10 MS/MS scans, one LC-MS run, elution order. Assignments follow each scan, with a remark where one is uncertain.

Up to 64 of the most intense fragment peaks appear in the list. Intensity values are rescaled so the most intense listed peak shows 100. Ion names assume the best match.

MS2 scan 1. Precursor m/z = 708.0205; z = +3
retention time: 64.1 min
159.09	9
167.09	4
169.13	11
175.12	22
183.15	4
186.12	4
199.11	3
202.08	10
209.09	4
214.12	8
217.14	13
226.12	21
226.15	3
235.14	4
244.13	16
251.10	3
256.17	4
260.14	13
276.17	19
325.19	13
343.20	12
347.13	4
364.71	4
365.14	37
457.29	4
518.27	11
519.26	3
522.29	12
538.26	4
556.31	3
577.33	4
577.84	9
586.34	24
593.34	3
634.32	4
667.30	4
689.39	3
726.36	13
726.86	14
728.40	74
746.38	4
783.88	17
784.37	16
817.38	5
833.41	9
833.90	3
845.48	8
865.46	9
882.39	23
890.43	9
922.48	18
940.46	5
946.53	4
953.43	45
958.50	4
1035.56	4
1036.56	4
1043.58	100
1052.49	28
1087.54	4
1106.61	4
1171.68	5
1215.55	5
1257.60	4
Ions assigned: 175.12 -> y1 | 226.12 -> b2-H2O | 244.13 -> b2 | 325.19 -> b3-H2O | 343.20 -> b3 | 364.71 -> y8 2+ | 518.27 -> y6 | 556.31 -> b5 | 726.36 -> y16 2+ | 726.86 -> y16 2+ M+1 | 728.40 -> y8 | 783.88 -> y17 2+ | 833.41 -> y18 2+ | 865.46 -> y9 | 890.43 -> y19 2+ | 922.48 -> y10 | 1035.56 -> y11 | 1036.56 -> y11 M+1 | 1106.61 -> y12 | 1257.60 -> b13
Ranking:
- DKVNVN(deam)GGAC(cam)ALGHPIGASGAR - fairly high
Molecular formula: C87H144N30O30S
Theoretical neutral mass: 2121.0385 Da
Error: +0.5 ppm
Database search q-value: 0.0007
Protein match: Acetyl-CoA C-acetyltransferase (SPO3408, Q5LN04)
Protein positions: 333-354
Species: Ruegeria pomeroyi
Observed mass: 2121.040 Da

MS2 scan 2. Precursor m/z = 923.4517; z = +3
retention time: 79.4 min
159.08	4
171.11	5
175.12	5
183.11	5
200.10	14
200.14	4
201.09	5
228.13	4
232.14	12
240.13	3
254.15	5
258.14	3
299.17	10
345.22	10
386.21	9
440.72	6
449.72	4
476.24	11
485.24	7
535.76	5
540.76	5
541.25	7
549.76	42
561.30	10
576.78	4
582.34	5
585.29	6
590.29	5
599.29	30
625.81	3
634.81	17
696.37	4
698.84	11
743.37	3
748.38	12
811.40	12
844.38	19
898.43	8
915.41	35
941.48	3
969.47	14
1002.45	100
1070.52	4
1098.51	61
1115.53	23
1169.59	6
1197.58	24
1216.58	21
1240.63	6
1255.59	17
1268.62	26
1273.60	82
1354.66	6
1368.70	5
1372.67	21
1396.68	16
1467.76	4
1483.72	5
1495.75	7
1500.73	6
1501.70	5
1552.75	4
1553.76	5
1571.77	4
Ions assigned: 159.08 -> int. AS | 171.11 -> int. VA | 175.12 -> y1 | 200.10 -> int. AQ | 200.14 -> int. QV-CO | 201.09 -> int. AE | 228.13 -> int. QV | 232.14 -> y2 | 240.13 -> int. VGT-H2O | 258.14 -> int. VGT | 299.17 -> int. VAQ | 345.22 -> y3 | 386.21 -> b4 | 440.72 -> b9-H2O 2+ | 449.72 -> b9 2+ | 476.24 -> b10-H2O 2+ | 485.24 -> b10 2+ | 540.76 -> b11-H2O 2+ | 541.25 -> b11-NH3 2+ | 549.76 -> b11 2+ | 561.30 -> y5 | 582.34 -> b6 | 590.29 -> b12-H2O 2+ | 599.29 -> b12 2+ | 625.81 -> b13-H2O 2+ | 634.81 -> b13 2+ | 696.37 -> b7 | 698.84 -> b14 2+ | 748.38 -> b15 2+ | 811.40 -> b8 | 844.38 -> y8 | 898.43 -> b9 | 915.41 -> y9 | 941.48 -> a10 | 969.47 -> b10 | 1002.45 -> y10 | 1070.52 -> a11 | 1098.51 -> b11 | 1115.53 -> y11 | 1169.59 -> a12 | 1197.58 -> b12 | 1216.58 -> y12 | 1240.63 -> a13 | 1255.59 -> y13-H2O | 1268.62 -> b13 | 1273.60 -> y13 | 1354.66 -> y14-H2O | 1372.67 -> y14 | 1396.68 -> b14 | 1467.76 -> a15 | 1495.75 -> b15 | 1500.73 -> y15 | 1553.76 -> y16-H2O | 1571.77 -> y16
Ranking:
- AASRPVNDSAEVAQVGTISAN(-nh3)GESEIGR - medium
Observed mass: 2767.333 Da

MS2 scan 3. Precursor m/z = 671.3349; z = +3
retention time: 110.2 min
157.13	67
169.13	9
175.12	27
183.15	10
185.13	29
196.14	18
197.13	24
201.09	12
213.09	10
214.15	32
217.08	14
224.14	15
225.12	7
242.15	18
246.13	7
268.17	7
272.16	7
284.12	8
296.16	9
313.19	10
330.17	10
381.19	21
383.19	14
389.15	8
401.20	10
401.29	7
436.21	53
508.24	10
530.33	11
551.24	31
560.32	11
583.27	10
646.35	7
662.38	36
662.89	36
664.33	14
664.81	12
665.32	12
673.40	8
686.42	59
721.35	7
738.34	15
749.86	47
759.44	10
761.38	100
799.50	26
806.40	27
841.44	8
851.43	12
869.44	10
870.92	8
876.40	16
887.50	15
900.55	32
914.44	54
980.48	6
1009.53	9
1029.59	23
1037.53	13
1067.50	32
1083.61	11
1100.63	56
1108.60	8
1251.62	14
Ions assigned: -
Ranking: unknown
Observed mass: 2010.983 Da

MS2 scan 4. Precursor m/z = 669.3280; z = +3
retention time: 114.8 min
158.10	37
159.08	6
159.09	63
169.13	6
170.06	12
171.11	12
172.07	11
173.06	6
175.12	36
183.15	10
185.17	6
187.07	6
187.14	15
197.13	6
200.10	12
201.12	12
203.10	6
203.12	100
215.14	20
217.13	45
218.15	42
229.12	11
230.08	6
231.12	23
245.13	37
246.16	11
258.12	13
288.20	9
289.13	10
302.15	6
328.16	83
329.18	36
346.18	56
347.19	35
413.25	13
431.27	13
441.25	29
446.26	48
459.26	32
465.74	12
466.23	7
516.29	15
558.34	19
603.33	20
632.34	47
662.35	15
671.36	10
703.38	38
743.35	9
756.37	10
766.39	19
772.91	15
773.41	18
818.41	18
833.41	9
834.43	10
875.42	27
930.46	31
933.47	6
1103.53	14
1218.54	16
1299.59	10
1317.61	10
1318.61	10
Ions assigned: 159.08 -> int. DA-CO | 159.09 -> immonium W | 169.13 -> int. VP-CO | 172.07 -> int. GN | 173.06 -> int. N(deam)G | 187.07 -> int. DA | 187.14 -> int. TI-CO | 197.13 -> int. VP | 201.12 -> y2-NH3 | 203.12 -> a2 | 215.14 -> int. TI | 217.13 -> int. PF-CO | 218.15 -> y2 | 229.12 -> int. VE | 230.08 -> int. N(deam)GG | 231.12 -> b2 | 245.13 -> int. PF | 258.12 -> int. AW | 328.16 -> b3 | 329.18 -> y3-H2O | 346.18 -> int. PFT | 347.19 -> y3 | 446.26 -> y4 | 459.26 -> int. PFTI | 632.34 -> y5 | 671.36 -> b6-H2O | 703.38 -> y6 | 818.41 -> y7 | 875.42 -> y8 | 1218.54 -> y12 | 1299.59 -> y13-H2O | 1317.61 -> y13 | 1318.61 -> y13 M+1
Ranking:
- MVPFTIVN(deam)GGNGDAWVEAK - medium
- MVPFTIVNGGN(deam)GDAWVEAK - very low
Protein match: Chaperone protein DnaK (dnaK, Q5LWJ6)
Protein positions: 87-105
Species: Ruegeria pomeroyi
Observed mass: 2004.962 Da

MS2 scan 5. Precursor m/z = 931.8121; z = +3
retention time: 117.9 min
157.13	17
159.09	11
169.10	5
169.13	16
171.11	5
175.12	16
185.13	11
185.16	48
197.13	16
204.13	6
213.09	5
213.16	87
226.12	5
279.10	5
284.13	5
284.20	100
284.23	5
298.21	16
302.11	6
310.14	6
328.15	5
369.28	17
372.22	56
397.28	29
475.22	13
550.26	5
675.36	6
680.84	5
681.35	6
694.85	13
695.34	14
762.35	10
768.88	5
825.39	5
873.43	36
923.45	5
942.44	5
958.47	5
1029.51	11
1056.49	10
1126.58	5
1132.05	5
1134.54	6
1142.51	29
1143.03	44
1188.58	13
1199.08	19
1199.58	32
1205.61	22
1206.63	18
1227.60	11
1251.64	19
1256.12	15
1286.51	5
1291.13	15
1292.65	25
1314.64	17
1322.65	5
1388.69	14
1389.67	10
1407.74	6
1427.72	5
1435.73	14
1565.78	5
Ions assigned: 157.13 -> int. LA-CO | 169.10 -> int. PA | 171.11 -> int. LG | 185.13 -> int. LA | 185.16 -> a2 | 204.13 -> y2 | 213.16 -> b2 | 226.12 -> int. PAG | 284.20 -> b3 | 298.21 -> int. LAI | 369.28 -> a4 | 372.22 -> y4 | 397.28 -> b4 | 675.36 -> y7 | 694.85 -> b13 2+ | 695.34 -> b13 2+ M+1 | 1056.49 -> y21 2+ | 1142.51 -> y23 2+ | 1188.58 -> y13-NH3 | 1199.08 -> y24 2+ | 1199.58 -> y24 2+ M+1 | 1205.61 -> y13 | 1251.64 -> b12 | 1291.13 -> y26 2+ | 1292.65 -> y14 | 1388.69 -> b13
Ranking:
- VLAILGDMVTTDHISPAGSFATTTPAGK and a sodium ion in place of a proton (+21.982 Da), position not fixed by the fragments - low
Observed mass: 2792.414 Da

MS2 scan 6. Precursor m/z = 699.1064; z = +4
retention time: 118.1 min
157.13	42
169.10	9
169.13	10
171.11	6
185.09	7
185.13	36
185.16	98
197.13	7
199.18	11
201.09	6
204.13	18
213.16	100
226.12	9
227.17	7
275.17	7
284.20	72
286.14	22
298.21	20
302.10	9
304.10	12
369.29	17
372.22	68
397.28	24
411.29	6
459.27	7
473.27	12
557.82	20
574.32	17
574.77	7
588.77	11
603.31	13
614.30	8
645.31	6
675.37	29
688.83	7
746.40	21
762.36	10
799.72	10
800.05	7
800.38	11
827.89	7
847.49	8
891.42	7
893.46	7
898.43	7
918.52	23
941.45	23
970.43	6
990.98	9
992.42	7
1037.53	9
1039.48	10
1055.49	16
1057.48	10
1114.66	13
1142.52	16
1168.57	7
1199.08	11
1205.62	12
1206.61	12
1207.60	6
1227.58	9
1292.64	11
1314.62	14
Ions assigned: 157.13 -> int. LA-CO | 169.10 -> int. PA | 171.11 -> int. LG | 185.09 -> int. SP | 185.13 -> int. LA | 185.16 -> a2 | 199.18 -> int. IL-CO | 204.13 -> y2 | 213.16 -> b2 | 226.12 -> int. PAG | 227.17 -> int. IL | 275.17 -> y3 | 284.20 -> b3 | 286.14 -> int. LGD | 298.21 -> int. LAI | 304.10 -> int. GDM | 369.29 -> a4 | 372.22 -> y4 | 397.28 -> b4 | 411.29 -> int. LAIL | 473.27 -> y5 | 574.32 -> y6 | 603.31 -> y13 2+ | 675.37 -> y7 | 746.40 -> y8 | 799.72 -> y24 3+ | 893.46 -> y9 | 941.45 -> y19 2+ | 990.98 -> y20 2+ | 1037.53 -> y11 | 1142.52 -> y23 2+ | 1199.08 -> y24 2+ | 1205.62 -> y13 | 1206.61 -> y13 M+1 | 1292.64 -> y14
Ranking:
- VLAILGDMVTTDHISPAGSFATTTPAGK plus a sodium ion in place of a proton (+21.982 Da), site not determined - fairly high
Protein match: Aconitate hydratase (acnA, Q5LR20)
Protein positions: 668-695
Species: Ruegeria pomeroyi
Observed mass: 2792.396 Da

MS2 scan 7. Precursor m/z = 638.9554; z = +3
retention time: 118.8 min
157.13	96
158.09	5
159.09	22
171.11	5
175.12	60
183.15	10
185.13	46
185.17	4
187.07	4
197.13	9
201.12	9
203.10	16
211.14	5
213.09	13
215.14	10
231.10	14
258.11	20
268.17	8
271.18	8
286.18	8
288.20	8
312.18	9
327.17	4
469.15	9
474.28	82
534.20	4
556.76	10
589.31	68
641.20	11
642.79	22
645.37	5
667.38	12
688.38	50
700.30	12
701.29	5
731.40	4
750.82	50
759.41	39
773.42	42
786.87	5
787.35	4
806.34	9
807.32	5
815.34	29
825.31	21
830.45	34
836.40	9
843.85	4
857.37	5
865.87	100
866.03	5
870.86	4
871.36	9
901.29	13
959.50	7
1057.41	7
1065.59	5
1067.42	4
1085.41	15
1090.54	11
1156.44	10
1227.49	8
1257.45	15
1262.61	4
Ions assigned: 157.13 -> a2 | 158.09 -> y1-NH3 | 159.09 -> immonium W | 171.11 -> int. AV | 175.12 -> y1 | 185.13 -> b2 | 197.13 -> int. LT-H2O | 203.10 -> int. TE-CO | 213.09 -> int. TE-H2O | 215.14 -> int. LT | 231.10 -> int. TE | 268.17 -> b3-H2O | 271.18 -> y2-NH3 | 286.18 -> b3 | 288.20 -> y2 | 474.28 -> y3 | 589.31 -> y4 | 642.79 -> y11 2+ | 688.38 -> y5 | 700.30 -> y12 2+ | 750.82 -> y13 2+ | 759.41 -> y6 | 806.34 -> y14-H2O 2+ | 807.32 -> b8-H2O | 815.34 -> y14 2+ | 830.45 -> y7 | 865.87 -> y15 2+ | 1057.41 -> a10 | 1085.41 -> b10 | 1090.54 -> y9 | 1156.44 -> b11 | 1227.49 -> b12
Ranking:
- ALTETDGDMEAAVDWLR with a sodium ion in place of a proton (+21.982 Da) (unlocalised) - fairly high
Protein match: Elongation factor Ts (tsf, Q5LRZ5)
Protein positions: 25-41
Species: Ruegeria pomeroyi
Observed mass: 1913.844 Da

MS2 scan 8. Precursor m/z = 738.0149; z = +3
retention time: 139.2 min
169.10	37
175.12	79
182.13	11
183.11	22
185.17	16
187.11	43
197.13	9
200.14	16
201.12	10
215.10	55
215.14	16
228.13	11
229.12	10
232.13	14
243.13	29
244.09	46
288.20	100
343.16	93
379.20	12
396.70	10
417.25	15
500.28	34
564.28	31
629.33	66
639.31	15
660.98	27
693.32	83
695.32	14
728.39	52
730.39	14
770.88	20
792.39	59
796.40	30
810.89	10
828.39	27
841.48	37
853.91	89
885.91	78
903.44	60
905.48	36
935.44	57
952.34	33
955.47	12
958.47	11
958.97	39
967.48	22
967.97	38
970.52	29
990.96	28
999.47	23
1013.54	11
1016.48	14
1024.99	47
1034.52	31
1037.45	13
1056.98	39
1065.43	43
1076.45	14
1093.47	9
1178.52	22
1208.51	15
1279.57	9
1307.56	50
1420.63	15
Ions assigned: 175.12 -> y1 | 187.11 -> a2 | 200.14 -> int. QV-CO | 201.12 -> int. VE-CO | 215.10 -> b2 | 215.14 -> int. LE-CO | 228.13 -> int. QV | 229.12 -> int. VE | 243.13 -> int. LE | 244.09 -> int. DQ | 288.20 -> y2 | 343.16 -> b3 | 396.70 -> y6 2+ | 417.25 -> y3 | 500.28 -> y4-CH4SO | 564.28 -> y4 | 629.33 -> y5-CH4SO | 693.32 -> y5 | 728.39 -> y6-CH4SO | 770.88 -> y12 2+ | 792.39 -> y6 | 796.40 -> y13-CH4SO 2+ | 828.39 -> y13 2+ | 841.48 -> y7-CH4SO | 853.91 -> y14-CH4SO 2+ | 885.91 -> y14 2+ | 903.44 -> y15-CH4SO 2+ | 905.48 -> y7 | 935.44 -> y15 2+ | 952.34 -> b8 | 970.52 -> y8-CH4SO | 990.96 -> y16-NH3 2+ | 999.47 -> y16 2+ | 1024.99 -> y17-CH4SO 2+ | 1034.52 -> y8 | 1056.98 -> y17 2+ | 1065.43 -> b9 | 1178.52 -> b10 | 1279.57 -> a11 | 1307.56 -> b11 | 1420.63 -> b12
Ranking:
- VDQVDDEELLELVEM(ox)EIR plus a sodium ion in place of a proton (+21.982 Da), site not determined - fairly high
Protein match: Elongation factor Tu (tuf1, Q5LMR5)
Protein positions: 133-150
Species: Ruegeria pomeroyi
Observed mass: 2211.023 Da

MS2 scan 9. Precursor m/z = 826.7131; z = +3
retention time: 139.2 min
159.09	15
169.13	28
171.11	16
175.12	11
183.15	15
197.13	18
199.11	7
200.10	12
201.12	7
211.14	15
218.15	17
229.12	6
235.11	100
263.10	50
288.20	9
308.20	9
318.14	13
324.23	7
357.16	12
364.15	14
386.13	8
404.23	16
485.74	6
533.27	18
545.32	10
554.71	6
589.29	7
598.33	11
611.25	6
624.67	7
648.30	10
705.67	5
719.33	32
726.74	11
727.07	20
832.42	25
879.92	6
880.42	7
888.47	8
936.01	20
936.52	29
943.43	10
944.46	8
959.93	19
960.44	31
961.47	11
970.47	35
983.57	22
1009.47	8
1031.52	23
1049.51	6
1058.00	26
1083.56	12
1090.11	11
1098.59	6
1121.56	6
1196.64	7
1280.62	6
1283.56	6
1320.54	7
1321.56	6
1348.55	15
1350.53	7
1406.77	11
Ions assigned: 159.09 -> immonium W | 169.13 -> int. PV-CO | 171.11 -> int. AV | 197.13 -> int. PV | 199.11 -> int. TP | 200.10 -> int. AQ | 201.12 -> y2-NH3 | 218.15 -> y2 | 235.11 -> a2 | 263.10 -> b2 | 357.16 -> int. PVC(cam) | 364.15 -> b3 | 404.23 -> y3 | 533.27 -> y4 | 648.30 -> y5 | 705.67 -> y19 3+ | 719.33 -> y6 | 832.42 -> y7 | 879.92 -> y16 2+ | 880.42 -> y16 2+ M+1 | 959.93 -> y17 2+ | 1009.47 -> y18 2+ | 1031.52 -> y9 | 1058.00 -> y19 2+ | 1348.55 -> b12
Ranking:
- DFTPVC(cam)TTEFGAVAQLADEWAK and a sodium ion in place of a proton (+21.982 Da), position not fixed by the fragments - fairly high
Protein match: Alkyl hydroperoxide reductase C (SPO3383, Q5LN29)
Protein positions: 40-61
Species: Ruegeria pomeroyi
Observed mass: 2477.117 Da

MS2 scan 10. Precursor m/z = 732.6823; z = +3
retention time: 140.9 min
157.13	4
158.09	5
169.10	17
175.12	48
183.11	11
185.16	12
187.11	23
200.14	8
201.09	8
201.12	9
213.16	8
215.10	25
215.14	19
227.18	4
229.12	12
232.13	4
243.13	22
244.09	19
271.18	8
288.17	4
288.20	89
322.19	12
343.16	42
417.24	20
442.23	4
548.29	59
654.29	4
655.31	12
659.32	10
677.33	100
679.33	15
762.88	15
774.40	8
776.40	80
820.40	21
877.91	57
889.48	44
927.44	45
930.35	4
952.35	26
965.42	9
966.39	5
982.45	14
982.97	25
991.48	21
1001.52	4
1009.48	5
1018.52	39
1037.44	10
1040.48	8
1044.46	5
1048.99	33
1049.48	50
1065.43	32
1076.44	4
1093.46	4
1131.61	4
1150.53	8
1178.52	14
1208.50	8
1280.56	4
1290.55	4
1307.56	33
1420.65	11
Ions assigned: 158.09 -> y1-NH3 | 175.12 -> y1 | 185.16 -> int. LV-CO | 187.11 -> a2 | 201.12 -> int. VE-CO | 213.16 -> int. LV | 215.10 -> b2 | 215.14 -> int. EL-CO | 227.18 -> int. LL | 229.12 -> int. VE | 243.13 -> int. EL | 244.09 -> int. DQ | 271.18 -> y2-NH3 | 288.20 -> y2 | 343.16 -> b3 | 417.24 -> y3 | 442.23 -> b4 | 548.29 -> y4 | 659.32 -> y5-H2O | 677.33 -> y5 | 762.88 -> y12 2+ | 776.40 -> y6 | 820.40 -> y13 2+ | 877.91 -> y14 2+ | 889.48 -> y7 | 927.44 -> y15 2+ | 952.35 -> b8 | 982.97 -> y16-NH3 2+ | 991.48 -> y16 2+ | 1018.52 -> y8 | 1037.44 -> a9 | 1040.48 -> y17-NH3 2+ | 1048.99 -> y17 2+ | 1049.48 -> y17 2+ M+1 | 1065.43 -> b9 | 1131.61 -> y9 | 1150.53 -> a10 | 1178.52 -> b10 | 1290.55 -> b11-NH3 | 1307.56 -> b11 | 1420.65 -> b12
Ranking:
- VDQVDDEELLELVEMEIR and a sodium ion in place of a proton (+21.982 Da), position not fixed by the fragments - fairly high
Protein match: Elongation factor Tu (tuf1, Q5LMR5)
Protein positions: 133-150
Species: Ruegeria pomeroyi
Observed mass: 2195.025 Da

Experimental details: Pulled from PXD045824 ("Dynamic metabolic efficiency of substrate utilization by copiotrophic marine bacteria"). The study covers Alteromonas macleodii and Ruegeria pomeroyi DSS-3. Two copiotrophic marine bacteria, Ruegeria pomeroyi DSS-3 and Alteromonas macleodii MIT1002, were grown in batch culture on glucose, acetate, or both at equal carbon equivalents. Growth, uptake, respiration and gene and protein expression were followed through the growth cycle to understand determinants of bacterial growth and carbon use efficiency. Proteomes of biological triplicates were measured by label-free LC-MS/MS. The sample: strain: DSS-3; material: cells; medium: acetate. Digestion enzyme: trypsin. Which instrument? Orbitrap Fusion.